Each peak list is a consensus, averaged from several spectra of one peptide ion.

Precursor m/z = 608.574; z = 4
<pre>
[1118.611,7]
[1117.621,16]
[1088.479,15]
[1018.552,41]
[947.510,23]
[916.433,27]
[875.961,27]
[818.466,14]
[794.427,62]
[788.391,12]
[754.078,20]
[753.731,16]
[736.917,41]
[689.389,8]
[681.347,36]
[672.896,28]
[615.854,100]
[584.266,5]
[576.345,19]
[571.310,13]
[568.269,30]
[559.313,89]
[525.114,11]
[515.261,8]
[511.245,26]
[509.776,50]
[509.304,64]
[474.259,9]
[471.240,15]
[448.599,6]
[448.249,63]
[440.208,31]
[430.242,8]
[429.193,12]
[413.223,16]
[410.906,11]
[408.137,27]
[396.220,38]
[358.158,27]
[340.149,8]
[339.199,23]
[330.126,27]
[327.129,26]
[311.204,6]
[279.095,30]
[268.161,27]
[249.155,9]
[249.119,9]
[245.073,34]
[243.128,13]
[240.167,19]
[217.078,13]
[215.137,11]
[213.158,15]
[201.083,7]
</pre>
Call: GDPGIAGLYDELLVAEELKPFGK
Assignment confidence: very strong
Mods: none | Chemical formula: C112H175N25O35 | Taxon: Zea mays | Order taken from the database: G1-D2, P3-G4, E17-L18, P20-K23
Fragment ions:
615.854	y11++
559.313	y10++
509.304	int PGIAGL
448.249	y4
794.427	y14++
509.776	y9++
736.917	y13++
1018.552	y9
396.220	int PGIAG
681.347	b8
245.073	int DE
440.208	b5
568.269	b7
279.095	int YD
268.161	int PGI
330.126	int AEE
408.137	int YDE
875.961	y15++
358.158	int DEL
511.245	b6
327.129	b4
339.199	int PGIA
947.510	y8
754.078	y21+++ M+1
576.345	y5
1117.621	y10
753.731	y21+++
471.240	int DELL
1088.479	b11
213.158	int LV
818.466	y7
217.078	int DE-CO
243.128	int EL
429.193	int VAEE
410.906	y11+++
215.137	int EL-CO
474.259	y8++
340.149	int DEL-H2O
430.242	y4-H2O
201.083	int AE
1118.611	y10 M+1
448.599	y12+++

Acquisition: Organism(s): Zea mays. Fragmented by CID.